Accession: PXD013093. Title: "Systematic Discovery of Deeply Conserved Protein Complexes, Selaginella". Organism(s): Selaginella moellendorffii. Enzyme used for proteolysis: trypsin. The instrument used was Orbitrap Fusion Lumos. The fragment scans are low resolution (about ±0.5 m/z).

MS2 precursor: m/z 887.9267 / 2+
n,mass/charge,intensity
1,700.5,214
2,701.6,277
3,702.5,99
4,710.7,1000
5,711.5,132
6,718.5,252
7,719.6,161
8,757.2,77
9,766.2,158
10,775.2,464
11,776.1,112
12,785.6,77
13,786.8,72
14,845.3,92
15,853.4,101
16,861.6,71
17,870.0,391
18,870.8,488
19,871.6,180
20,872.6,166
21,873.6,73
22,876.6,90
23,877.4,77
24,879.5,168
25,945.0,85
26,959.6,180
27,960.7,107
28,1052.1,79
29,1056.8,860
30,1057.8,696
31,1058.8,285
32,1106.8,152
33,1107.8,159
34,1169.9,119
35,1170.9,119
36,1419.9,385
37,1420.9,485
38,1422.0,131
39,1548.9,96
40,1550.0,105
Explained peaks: 785.6 y5, 959.6 y7, 1106.8 y8, 1419.9 y11, 710.7 y11++, 1548.9 y12, 775.2 y12++, 766.2 y12-H2O++, 960.7 y7 13C, 1550.0 y12 13C
Candidate: LIEPSEFSSW(+3.99)SFWR (very weak, 20%); LIEPSEFSSWSFW(+3.99)R (very weak, 20%)
Observed mass: 1773.839 Da